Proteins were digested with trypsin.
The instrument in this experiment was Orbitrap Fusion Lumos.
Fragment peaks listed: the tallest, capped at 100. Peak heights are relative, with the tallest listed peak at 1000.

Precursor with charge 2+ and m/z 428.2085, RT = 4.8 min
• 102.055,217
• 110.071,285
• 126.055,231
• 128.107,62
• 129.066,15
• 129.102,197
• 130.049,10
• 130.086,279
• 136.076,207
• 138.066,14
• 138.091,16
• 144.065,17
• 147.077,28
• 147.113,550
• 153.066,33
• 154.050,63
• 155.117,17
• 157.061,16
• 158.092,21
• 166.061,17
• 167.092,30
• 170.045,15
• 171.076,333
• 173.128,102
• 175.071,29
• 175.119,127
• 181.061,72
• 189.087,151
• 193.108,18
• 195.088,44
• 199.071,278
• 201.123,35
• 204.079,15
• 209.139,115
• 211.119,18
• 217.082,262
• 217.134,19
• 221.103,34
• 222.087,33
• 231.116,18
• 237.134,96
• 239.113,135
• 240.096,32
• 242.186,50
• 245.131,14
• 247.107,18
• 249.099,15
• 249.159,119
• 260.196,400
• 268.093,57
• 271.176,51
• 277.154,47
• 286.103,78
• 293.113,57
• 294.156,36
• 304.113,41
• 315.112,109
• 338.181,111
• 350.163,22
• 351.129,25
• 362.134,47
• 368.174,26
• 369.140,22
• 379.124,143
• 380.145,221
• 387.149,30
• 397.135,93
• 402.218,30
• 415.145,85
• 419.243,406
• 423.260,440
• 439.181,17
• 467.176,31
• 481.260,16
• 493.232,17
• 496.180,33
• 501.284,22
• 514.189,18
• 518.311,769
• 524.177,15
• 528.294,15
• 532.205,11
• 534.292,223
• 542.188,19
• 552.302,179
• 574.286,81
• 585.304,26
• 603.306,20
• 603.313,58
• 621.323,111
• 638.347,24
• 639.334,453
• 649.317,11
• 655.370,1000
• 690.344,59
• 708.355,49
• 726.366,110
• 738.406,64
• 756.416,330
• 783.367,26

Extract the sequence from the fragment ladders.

The precursor ion at m/z 428.2085 carries charge 2+, so its neutral mass is 854.402 Da.

y-ion series, C-terminus onward, starting at 19.018 (water plus a proton):
y1 147.113: +128.095 = K
y2 260.196: +113.083 = L/I
y3 423.260: +163.064 = Y
y4 552.302: +129.042 = E
y5 639.334: +87.032 = S
y6 726.366: +87.032 = S
MH+ minus the last y ion: 129.04 = E

Beginning at a proton (1.007), read the b ions from the N-terminus:
b2 217.082: +216.075 = a gap, perhaps D + T, or E + S
b3 304.113: +87.031 = S

The matching peptide is ESSEYLK; 854.402 Da is its calculated mass. The ladders do not distinguish L from I.

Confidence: 99%
Ion assignments: 147.113 [y1], 260.196 [y2], 423.260 [y3], 552.302 [y4], 639.334 [y5], 726.366 [y6], 217.082 [b2], 304.113 [b3], 129.102 [y1-18], 130.086 [y1-17], 242.186 [y2-18], 534.292 [y4-18], 621.323 [y5-18], 708.355 [y6-18], 199.071 [b2-18], 286.103 [b3-18], 415.145 [b4-18], 102.055 [a1], 189.087 [a2], 362.134 [internal SEY-18], 380.145 [internal SEY], 467.176 [internal SSEY], 493.232 [internal SEYL], 136.076 [immonium Y]